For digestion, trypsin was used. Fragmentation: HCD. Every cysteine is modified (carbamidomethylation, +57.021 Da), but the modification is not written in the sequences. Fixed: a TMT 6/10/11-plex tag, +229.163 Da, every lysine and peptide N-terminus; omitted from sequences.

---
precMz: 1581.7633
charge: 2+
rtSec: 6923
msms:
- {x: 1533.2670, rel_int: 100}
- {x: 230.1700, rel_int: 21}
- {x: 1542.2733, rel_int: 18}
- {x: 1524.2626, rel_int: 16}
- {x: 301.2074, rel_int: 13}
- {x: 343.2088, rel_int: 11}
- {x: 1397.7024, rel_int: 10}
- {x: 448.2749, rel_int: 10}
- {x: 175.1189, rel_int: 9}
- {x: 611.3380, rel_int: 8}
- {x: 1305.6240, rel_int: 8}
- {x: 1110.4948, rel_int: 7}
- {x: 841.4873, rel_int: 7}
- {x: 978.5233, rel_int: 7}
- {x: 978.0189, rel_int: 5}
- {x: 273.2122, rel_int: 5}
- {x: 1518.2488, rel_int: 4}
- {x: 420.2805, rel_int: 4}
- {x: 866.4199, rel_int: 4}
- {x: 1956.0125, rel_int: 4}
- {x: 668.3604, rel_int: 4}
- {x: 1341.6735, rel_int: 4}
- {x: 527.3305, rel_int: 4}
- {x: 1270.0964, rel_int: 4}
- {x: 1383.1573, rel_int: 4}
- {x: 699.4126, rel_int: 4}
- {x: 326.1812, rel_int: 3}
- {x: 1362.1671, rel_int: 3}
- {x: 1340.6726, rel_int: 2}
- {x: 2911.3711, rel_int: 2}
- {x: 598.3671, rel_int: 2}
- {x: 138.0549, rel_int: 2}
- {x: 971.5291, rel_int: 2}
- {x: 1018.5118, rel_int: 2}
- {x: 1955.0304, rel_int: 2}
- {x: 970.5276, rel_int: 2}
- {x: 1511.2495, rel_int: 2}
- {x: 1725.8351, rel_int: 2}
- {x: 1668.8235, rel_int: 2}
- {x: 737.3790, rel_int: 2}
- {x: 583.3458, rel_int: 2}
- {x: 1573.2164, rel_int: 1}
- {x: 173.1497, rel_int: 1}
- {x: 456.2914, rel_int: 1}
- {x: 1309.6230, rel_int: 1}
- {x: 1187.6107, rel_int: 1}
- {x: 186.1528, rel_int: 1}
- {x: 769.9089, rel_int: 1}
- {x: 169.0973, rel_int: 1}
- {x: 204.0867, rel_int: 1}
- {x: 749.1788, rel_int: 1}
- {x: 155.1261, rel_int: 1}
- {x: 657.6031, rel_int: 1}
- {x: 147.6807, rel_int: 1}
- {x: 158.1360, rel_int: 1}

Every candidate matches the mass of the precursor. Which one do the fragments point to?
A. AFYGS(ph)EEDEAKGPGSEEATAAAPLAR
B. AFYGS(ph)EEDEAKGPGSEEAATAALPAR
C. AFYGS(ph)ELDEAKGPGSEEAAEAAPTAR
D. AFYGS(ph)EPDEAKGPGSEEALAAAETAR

Answer: B

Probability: 99%
Ion assignments: 175.1189: y1+; 343.2088: y3+; 456.2914: y4+; 527.3305: y5+; 598.3671: y6+; 699.4126: y7+; 841.4873: y9+; 970.5276: y10+; 1340.6726: y14+; 1397.7024: y15+; 1955.0304: y18+; 978.0189: y18++; 301.2074: b1+; 448.2749: b2+; 611.3380: b3+; 668.3604: b4+; 326.1812: y3-NH3+; 737.3790: b5-H3PO4+; 866.4199: b6-H3PO4+; 1110.4948: b8-H3PO4+; 273.2122: a1+; 420.2805: a2+; 583.3458: a3+; 230.1700: cleaved tag; 971.5291: y10+ iso1; 978.5233: y18++ iso1